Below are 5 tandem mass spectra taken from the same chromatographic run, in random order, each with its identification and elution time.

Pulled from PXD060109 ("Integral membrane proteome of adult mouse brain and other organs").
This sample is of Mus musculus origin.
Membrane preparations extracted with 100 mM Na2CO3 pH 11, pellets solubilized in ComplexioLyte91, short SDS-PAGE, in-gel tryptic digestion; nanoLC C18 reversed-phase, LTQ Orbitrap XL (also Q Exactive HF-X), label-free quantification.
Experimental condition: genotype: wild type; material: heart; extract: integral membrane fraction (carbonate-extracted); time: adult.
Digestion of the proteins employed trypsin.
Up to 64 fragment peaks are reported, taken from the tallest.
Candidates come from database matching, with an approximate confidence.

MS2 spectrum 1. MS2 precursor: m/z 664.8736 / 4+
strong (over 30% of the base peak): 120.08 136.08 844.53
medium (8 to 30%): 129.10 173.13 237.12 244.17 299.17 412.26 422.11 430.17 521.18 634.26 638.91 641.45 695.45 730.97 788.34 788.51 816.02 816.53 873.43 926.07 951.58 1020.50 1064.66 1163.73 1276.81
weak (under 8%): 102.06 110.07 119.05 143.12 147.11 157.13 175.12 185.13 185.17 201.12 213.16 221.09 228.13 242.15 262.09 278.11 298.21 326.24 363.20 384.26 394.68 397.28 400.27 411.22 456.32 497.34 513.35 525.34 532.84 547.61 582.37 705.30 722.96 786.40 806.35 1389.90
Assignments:
- 136.08: imm Y
- 120.08: imm F
- 844.53: y15++
- 730.97: y12++
- 1064.66: y8
- 951.58: y7
- 521.18: b4
- 1163.73: y9
- 788.51: y6
- 788.34: b7-H2O
- 816.53: y14++ M+1
- 638.91: y10++
- 634.26: b5
- 695.45: y11++
- 299.17: internal-GGIA
- 816.02: y14++
- 1276.81: y10
- 244.17: y2
- 422.11: b3
- 129.10: y1-H2O
- 926.07: y16++
- 641.45: y5
- 513.35: y4
- 298.21: internal-IAL
- 400.27: y3
- 705.30: b6
- 806.35: b7
- 185.13: internal-LA
- 582.37: y9++
- 532.84: y8++
- 262.09: b2
- 278.11: internal-YGG
- 228.13: internal-GGI
- 147.11: y1
- 397.28: internal-ALLV
- 242.15: internal-GIA
- 157.13: internal-LA-CO
- 213.16: internal-VL
- 1389.90: y11
- 185.17: internal-VL-CO
- 221.09: internal-YG
- 326.24: internal-LLV
Call: M[Oxidation]NC[Carbamidomethyl]VLATYGGIALLVLYFKLRPK, almost certain
Elution time: 142.5 minutes

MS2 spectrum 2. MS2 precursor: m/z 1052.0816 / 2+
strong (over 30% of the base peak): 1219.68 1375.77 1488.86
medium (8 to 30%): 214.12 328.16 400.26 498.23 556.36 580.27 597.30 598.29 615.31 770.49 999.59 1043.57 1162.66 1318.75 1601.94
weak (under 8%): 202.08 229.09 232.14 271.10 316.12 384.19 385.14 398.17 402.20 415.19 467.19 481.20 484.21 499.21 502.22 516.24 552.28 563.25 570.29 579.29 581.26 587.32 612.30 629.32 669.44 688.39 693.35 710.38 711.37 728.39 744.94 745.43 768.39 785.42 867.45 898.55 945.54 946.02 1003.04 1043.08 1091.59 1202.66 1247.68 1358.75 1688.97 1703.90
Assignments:
- 1375.77: y13
- 1219.68: y11
- 1488.86: y14
- 400.26: y4
- 1318.75: y12
- 999.59: y9
- 597.30: b6-H2O
- 214.12: b2
- 598.29: b6-NH3
- 615.31: b6
- 1162.66: y10
- 556.36: y5
- 1601.94: y15
- 328.16: b3
- 770.49: y7
- 1043.57: p-NH3++
- 711.37: b7-NH3
- 415.19: b4
- 229.09: internal-NN
- 484.21: b5-H2O
- 1688.97: y16
- 898.55: y8
- 202.08: internal-NS
- 768.39: b8-NH3
- 316.12: internal-NNS
- 502.22: b5
- 1703.90: b16
- 1202.66: y11-NH3
- 1358.75: y13-NH3
- 587.32: a6
- 688.39: y13++
- 728.39: b7
- 1043.08: p-H2O++
- 785.42: b8
- 669.44: y6
- 402.20: internal-NSSL
- 710.38: b7-H2O
- 867.45: b9-NH3
- 398.17: b4-NH3
Call: VNNSSLIGVGYTQTLRPGVK, almost certain
Elution time: 87.7 minutes

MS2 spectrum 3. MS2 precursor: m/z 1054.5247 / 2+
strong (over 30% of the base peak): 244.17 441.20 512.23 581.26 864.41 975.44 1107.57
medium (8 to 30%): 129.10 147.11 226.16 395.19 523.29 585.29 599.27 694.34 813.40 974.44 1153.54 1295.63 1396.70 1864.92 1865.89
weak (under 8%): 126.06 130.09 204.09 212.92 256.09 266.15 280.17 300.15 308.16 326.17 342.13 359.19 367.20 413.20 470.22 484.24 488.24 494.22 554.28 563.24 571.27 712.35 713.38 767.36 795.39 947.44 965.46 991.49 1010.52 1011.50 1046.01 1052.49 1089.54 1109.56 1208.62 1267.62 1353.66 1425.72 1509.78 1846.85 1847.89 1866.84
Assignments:
- 244.17: y2
- 1107.57: y10
- 441.20: b4
- 581.26: b6-H2O
- 512.23: b5
- 523.29: internal-PPAEK
- 599.27: b6
- 585.29: y5
- 694.34: b7-H2O
- 226.16: y2-H2O
- 813.40: b8
- 129.10: y1-H2O
- 1396.70: y13
- 395.19: internal-PPAE
- 1295.63: y12
- 147.11: y1
- 1010.52: y9
- 713.38: y6
- 326.17: b3
- 1208.62: y11
- 308.16: b3-H2O
- 795.39: b8-H2O
- 554.28: y10++
- 300.15: internal-LDA
- 470.22: y4-H2O
- 413.20: a4
- 571.27: a6
- 359.19: y3
- 484.24: a5
- 712.35: b7
- 130.09: y1-NH3
- 1046.01: p-NH3++
- 367.20: internal-TPPA
- 1089.54: y10-H2O
- 488.24: y4
- 494.22: b5-H2O
- 266.15: internal-PPA
- 342.13: internal-PED
- 1846.85: b18-H2O
- 1509.78: y14
Call: [Gln->pyro-Glu]-QTLDASLTSTPPAEKPEDPK, almost certain
Elution time: 79.6 minutes

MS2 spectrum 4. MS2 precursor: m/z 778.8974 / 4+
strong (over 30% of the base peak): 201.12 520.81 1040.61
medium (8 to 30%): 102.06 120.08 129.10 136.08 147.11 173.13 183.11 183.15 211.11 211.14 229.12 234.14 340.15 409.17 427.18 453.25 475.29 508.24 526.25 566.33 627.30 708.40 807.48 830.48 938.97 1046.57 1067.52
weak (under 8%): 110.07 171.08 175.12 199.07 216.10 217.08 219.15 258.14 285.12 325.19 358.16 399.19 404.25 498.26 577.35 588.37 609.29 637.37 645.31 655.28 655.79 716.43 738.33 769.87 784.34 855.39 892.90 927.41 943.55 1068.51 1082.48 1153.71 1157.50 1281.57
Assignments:
- 1040.61: y10
- 201.12: a2
- 520.81: y10++
- 830.48: y8
- 183.15: internal-LP-CO
- 120.08: imm F
- 129.10: y1-H2O
- 211.11: b2-H2O
- 229.12: b2
- 234.14: y2
- 627.30: b6-H2O
- 211.14: internal-LP
- 453.25: internal-PINQ
- 102.06: a1
- 475.29: y5
- 427.18: b4-H2O
- 526.25: b5-H2O
- 566.33: internal-PINQI
- 340.15: b3-H2O
- 147.11: y1
- 588.37: y6
- 216.10: internal-NT
- 404.25: y4
- 325.19: internal-PIN
- 258.14: internal-AVS
- 1281.57: b11
- 199.07: internal-ES-H2O
- 577.35: y11++
- 637.37: internal-PINQIA
- 943.55: y9
- 110.07: imm H
- 716.43: y7
- 358.16: b3
- 645.31: b6
- 217.08: internal-ES
Call: EVESVTPEHC[Carbamidomethyl]IFASNTSALPINQIAAVSK, almost certain
Elution time: 118.5 minutes

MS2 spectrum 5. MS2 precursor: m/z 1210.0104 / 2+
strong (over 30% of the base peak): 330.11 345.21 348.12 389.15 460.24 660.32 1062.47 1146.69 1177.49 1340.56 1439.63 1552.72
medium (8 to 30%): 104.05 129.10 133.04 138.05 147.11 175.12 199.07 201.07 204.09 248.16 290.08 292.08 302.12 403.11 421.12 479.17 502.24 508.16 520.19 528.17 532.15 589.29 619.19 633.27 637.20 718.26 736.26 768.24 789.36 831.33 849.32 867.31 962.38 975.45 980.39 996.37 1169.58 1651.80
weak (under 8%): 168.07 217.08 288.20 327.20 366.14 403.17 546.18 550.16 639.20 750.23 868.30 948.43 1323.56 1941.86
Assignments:
- 1340.56: y11
- 345.21: y3
- 1439.63: y12
- 1552.72: y13
- 348.12: b3
- 330.11: b3-H2O
- 389.15: internal-C[Carbamidomethyl]EV
- 660.32: y6
- 460.24: y4
- 1062.47: y9
- 1177.49: y10
- 290.08: internal-C[Carbamidomethyl]E
- 421.12: internal-EMC[Carbamidomethyl]
- 768.24: b6
- 789.36: y7
- 520.19: internal-MC[Carbamidomethyl]EV
- 1651.80: y14
- 147.11: y1
- 201.07: b2-H2O
- 980.39: b8
- 975.45: y8
- 589.29: y5
- 479.17: b4
- 292.08: internal-MC[Carbamidomethyl]
- 867.31: b7
- 104.05: imm M
- 508.16: internal-SEMC[Carbamidomethyl]
- 129.10: y1-H2O
- 403.11: internal-EMC[Carbamidomethyl]-H2O
- 133.04: imm C(cam)
- 199.07: internal-SE-H2O
- 962.38: b8-H2O
- 248.16: y2
- 1323.56: y11-NH3
- 550.16: internal-EMC[Carbamidomethyl]E
- 217.08: internal-SE
- 327.20: y3-H2O
- 750.23: b6-H2O
- 639.20: b5
Call: MSEMC[Carbamidomethyl]EVLVYDSWEAEDPTK, almost certain
Elution time: 126.9 minutes